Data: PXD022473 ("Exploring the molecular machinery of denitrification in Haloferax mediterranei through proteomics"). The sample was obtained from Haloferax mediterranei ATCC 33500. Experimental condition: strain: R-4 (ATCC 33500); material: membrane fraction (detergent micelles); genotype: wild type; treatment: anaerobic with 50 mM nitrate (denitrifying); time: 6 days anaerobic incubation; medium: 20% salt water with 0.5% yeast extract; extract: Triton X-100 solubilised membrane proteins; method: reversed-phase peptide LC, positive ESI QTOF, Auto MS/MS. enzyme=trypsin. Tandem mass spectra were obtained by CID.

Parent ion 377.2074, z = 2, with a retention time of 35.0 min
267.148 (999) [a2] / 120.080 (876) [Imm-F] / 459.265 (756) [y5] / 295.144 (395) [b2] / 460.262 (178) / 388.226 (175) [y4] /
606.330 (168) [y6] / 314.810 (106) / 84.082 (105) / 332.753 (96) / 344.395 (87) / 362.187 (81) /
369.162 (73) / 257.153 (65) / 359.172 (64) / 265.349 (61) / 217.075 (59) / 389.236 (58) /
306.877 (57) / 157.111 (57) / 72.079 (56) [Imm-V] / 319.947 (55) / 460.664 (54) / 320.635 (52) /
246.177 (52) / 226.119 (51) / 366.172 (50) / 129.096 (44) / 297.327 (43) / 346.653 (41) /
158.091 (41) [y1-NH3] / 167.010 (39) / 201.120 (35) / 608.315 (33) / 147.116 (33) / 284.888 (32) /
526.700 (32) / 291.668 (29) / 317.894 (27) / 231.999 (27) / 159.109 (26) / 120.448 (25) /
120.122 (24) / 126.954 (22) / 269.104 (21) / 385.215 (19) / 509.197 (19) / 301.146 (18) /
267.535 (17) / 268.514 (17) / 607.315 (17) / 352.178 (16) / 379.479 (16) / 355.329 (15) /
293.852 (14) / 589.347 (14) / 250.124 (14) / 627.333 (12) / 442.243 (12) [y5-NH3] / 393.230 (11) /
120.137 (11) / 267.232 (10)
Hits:
1) FFAGGVR (70%)